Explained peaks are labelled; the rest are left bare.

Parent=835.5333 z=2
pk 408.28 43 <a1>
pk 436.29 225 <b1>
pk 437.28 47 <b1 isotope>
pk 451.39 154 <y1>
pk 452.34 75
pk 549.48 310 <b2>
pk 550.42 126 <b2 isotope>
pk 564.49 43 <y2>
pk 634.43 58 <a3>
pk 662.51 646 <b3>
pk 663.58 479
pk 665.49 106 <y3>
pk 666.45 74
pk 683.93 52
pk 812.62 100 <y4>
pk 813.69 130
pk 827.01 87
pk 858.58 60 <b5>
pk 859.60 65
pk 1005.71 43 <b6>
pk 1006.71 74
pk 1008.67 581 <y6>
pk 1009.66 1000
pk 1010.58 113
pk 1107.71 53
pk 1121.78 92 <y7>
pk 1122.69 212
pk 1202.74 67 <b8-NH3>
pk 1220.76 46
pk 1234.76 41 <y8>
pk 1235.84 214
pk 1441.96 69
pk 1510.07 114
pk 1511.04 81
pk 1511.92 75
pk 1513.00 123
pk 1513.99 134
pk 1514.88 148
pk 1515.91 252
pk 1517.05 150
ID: (+304.21)-MLLPVFTLK(+304.21)
P(correct): 0.99
PTMs: a TMTpro tag on the N-terminus and a TMTpro tag on K9; Precursor mass error: +1.4 ppm; Explained intensity: 42%; Backbone bonds with an ion: 7 of 8; Protein match: BBSome complex member BBS2 (Bbs2, Q9CWF6); Protein positions: 1-9; Neutral mass: 1669.052 Da

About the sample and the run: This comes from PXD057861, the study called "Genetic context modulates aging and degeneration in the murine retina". The sample was sourced from Mus musculus. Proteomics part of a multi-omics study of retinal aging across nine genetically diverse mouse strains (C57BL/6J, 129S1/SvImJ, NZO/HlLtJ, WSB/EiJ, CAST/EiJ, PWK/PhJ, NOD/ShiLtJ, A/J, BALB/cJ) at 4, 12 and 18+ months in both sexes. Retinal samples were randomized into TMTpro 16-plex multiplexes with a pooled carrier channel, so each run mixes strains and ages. Sample details: material: retina; mixed conditions: nine mouse strains at 4, 12 and 18 months, both sexes, plus pooled carrier channel. Protein digestion was performed with trypsin. MS2 spectra: CID, acquired on Orbitrap Eclipse. Expect fragment mass errors of up to 0.5 m/z.